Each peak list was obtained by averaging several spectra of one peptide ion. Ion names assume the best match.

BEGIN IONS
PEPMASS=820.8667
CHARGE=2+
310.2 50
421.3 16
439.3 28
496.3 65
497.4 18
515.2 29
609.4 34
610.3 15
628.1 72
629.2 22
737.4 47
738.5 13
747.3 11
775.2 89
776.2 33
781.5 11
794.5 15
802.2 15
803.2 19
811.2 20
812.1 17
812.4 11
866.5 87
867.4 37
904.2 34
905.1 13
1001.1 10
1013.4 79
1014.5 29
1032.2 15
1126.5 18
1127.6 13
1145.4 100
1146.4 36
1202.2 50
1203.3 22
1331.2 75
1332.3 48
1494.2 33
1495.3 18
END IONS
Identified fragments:
- 1145.4: b9
- 775.2: b6
- 866.5: y7
- 1013.4: y8
- 628.1: b5
- 496.3: y4
- 310.2: y2
- 1202.2: b10
- 737.4: y6
- 867.4: y7 isotope
- 1146.4: b9 isotope
- 609.4: y5
- 904.2: b7
- 776.2: b6 isotope
- 515.2: b4
- 1014.5: y8 isotope
- 439.3: y3
- 1203.3: b10 isotope
- 629.2: b5 isotope
- 1126.5: y9
- 497.4: y4 isotope
- 610.3: y5 isotope
- 1032.2: b8
- 905.1: b7 isotope
- 1127.6: y9 isotope
- 738.5: y6 isotope
- 747.3: a6
Possible peptides:
  Q(pyro)NC(cam)ELFEQLGEYK, very strong
Chemical formula: C72H105N17O25S; Bonds covered: 8 of 12; Protein's organism: Homo sapiens

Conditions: Sample source (organism): Homo sapiens. Fragmentation was done with CID. Fragments were measured at unit resolution, so match them within 0.5 m/z.